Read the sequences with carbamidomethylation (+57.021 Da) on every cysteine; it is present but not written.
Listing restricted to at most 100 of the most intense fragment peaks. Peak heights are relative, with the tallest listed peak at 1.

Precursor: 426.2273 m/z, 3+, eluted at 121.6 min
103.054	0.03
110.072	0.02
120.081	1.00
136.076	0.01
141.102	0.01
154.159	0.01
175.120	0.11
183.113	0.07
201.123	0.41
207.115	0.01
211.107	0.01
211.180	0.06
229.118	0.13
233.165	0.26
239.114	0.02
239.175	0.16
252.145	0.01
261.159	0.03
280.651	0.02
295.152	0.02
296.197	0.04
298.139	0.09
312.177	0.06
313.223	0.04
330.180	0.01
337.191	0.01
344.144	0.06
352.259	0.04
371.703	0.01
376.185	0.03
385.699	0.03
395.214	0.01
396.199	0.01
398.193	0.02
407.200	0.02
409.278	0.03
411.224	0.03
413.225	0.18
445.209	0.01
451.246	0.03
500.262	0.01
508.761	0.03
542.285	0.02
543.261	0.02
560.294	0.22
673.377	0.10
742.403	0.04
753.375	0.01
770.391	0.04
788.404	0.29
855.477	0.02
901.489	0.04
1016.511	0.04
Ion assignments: y1+ +R 175.120; y2+ +H 312.177; y3+ +T 413.225; y3++ 207.115; y4+ +F 560.294; y4++ 280.651; y5+ +L 673.377; y5++ 337.191; y6+ +S(+27.99) 788.404; y7+ +L 901.489; y7++ 451.246; y8+ +D 1016.511; y8++ 508.761; b2+ +FL 261.159; b3+ +D 376.185; y2-NH3+ 295.152; y3-H2O+ 395.214; y3-NH3+ 396.199; y4-H2O+ 542.285; y4-NH3+ 543.261; y6-H2O+ 770.391; y6-H2O++ 385.699; a2+ 233.165; LD-CO internal 201.123; LD internal 229.118; TH internal 239.114; DLS(+27.99) internal 344.144; H immonium 110.072; F immonium 120.081
Proposed sequence: FLDLS(+27.99)LFTHR 90%
PTMs: formylation on S5
Molecular formula: C60H89N15O16
Theoretical neutral mass: 1275.6612 Da
Error: -0.9 ppm
Explained intensity: 80%
Bond coverage: 8 of 9
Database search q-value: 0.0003
Protein: Monocarboxylate transporter 1 (Slc16a1, P53986)
Location: 245-254

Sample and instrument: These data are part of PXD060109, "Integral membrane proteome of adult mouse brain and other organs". The specimen is from Mus musculus. The sample: genotype: wild type; material: heart; extract: integral membrane fraction (carbonate-extracted); time: adult. Enzyme used for proteolysis: trypsin.